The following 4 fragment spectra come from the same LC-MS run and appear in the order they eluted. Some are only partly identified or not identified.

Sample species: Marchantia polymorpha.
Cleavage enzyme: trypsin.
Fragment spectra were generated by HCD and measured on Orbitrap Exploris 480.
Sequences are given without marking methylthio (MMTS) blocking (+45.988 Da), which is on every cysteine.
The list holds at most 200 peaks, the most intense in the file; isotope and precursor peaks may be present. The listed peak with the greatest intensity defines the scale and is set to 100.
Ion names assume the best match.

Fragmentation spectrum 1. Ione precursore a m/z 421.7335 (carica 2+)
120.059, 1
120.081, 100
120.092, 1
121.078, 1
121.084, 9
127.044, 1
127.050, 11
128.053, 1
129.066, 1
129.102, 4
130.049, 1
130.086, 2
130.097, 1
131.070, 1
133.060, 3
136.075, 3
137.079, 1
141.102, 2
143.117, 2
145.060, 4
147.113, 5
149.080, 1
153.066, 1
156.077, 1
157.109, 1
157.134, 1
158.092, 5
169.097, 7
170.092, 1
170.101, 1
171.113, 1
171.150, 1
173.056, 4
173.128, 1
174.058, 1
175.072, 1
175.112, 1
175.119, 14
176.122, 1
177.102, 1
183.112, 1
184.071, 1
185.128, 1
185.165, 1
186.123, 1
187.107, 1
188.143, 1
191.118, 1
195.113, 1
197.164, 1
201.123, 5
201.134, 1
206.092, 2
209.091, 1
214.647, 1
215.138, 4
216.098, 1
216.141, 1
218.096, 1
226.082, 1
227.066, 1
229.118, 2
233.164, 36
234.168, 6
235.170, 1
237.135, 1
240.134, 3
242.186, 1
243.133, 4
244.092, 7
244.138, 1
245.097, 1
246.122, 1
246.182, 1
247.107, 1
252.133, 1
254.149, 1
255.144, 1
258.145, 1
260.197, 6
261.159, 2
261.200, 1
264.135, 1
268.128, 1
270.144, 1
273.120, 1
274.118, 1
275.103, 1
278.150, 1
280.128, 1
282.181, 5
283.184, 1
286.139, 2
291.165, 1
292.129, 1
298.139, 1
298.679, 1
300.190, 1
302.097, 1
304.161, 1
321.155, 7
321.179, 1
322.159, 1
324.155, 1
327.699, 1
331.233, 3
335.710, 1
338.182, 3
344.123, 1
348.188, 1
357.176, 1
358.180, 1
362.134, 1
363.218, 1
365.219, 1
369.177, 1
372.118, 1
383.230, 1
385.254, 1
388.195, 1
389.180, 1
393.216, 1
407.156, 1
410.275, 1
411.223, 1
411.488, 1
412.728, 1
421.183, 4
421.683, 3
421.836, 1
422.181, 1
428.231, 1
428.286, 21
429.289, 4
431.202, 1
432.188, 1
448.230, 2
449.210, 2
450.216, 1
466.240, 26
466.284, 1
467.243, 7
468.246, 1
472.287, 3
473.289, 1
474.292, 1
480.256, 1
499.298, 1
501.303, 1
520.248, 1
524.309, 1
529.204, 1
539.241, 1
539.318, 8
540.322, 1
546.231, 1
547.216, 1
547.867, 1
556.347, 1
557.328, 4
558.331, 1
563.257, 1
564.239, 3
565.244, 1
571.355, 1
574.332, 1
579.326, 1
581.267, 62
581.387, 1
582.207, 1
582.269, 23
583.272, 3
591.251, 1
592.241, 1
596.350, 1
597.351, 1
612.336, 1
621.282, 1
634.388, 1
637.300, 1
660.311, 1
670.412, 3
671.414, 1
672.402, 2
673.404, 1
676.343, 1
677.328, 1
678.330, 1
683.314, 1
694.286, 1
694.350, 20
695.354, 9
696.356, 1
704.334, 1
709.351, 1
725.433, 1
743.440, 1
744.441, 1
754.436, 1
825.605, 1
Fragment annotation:
mz,ion
147.113,y1 +K
260.197,y2 +L
331.233,y3 +A
428.286,y4 +P
214.647,y4 2+
557.328,y5 +E
670.412,y6 +L
335.710,y6 2+
173.056,b2 +GD
286.139,b3 +L
129.102,y1-H2O
130.086,y1-NH3
242.186,y2-H2O
410.275,y4-H2O
539.318,y5-H2O
268.128,b3-H2O
145.060,a2
258.145,a3
412.728,precursor-H2O 2+
174.058,b2 isotope
261.200,y2 isotope
429.289,y4 isotope
540.322,y5-H2O isotope
558.331,y5 isotope
671.414,y6 isotope
Best hit: GDLEPALK, probability 90%

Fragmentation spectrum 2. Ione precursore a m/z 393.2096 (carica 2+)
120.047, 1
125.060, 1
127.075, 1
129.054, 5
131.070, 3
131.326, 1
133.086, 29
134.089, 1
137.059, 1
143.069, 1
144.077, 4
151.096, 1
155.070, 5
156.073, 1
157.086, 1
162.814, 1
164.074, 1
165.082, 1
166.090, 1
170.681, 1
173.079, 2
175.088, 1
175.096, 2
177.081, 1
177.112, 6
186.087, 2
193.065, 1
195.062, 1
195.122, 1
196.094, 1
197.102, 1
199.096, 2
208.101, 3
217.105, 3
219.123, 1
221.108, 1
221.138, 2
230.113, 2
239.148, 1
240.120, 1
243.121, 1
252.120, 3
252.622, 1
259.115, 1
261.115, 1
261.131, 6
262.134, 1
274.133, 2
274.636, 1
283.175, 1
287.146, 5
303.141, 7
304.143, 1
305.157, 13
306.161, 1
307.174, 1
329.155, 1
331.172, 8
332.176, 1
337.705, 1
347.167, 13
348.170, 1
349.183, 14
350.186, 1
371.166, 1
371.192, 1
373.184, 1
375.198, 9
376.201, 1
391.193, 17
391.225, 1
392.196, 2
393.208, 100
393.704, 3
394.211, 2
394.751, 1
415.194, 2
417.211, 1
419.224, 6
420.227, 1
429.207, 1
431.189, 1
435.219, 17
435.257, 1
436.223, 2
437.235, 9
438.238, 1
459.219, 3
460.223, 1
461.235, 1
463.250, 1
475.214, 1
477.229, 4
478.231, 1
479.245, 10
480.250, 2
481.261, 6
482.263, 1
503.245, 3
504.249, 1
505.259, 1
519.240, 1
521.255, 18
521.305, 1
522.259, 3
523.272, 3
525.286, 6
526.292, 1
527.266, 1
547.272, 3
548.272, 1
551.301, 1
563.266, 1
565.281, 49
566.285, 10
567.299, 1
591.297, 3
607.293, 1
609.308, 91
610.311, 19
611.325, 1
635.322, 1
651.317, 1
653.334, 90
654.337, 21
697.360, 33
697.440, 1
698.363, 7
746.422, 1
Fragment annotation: no ion series assigned
Best hit: no peptide assigned

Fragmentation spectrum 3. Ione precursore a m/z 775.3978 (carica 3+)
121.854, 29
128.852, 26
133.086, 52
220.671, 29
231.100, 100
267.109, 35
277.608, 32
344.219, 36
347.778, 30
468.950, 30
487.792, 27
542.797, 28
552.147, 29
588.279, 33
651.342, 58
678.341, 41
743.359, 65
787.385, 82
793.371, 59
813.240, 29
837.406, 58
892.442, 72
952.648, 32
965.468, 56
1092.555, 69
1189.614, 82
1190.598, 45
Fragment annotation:
mz,ion
678.341,y6
793.371,y7 +D
892.442,y8 +V
1092.555,y10 +SL
1189.614,y11 +P
267.109,b2 +EH
651.342,b6
837.406,b8 +AD
965.468,b9 +Q
Best hit: EHLSALADQLGPSLVDMELSAK, probability 90%

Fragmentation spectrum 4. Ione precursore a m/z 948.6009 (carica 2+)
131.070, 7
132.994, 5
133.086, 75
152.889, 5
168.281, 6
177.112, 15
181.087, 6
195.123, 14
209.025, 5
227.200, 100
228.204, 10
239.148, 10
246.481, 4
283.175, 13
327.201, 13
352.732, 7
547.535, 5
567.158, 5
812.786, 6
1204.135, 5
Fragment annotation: no ion series assigned
Best hit: no confident match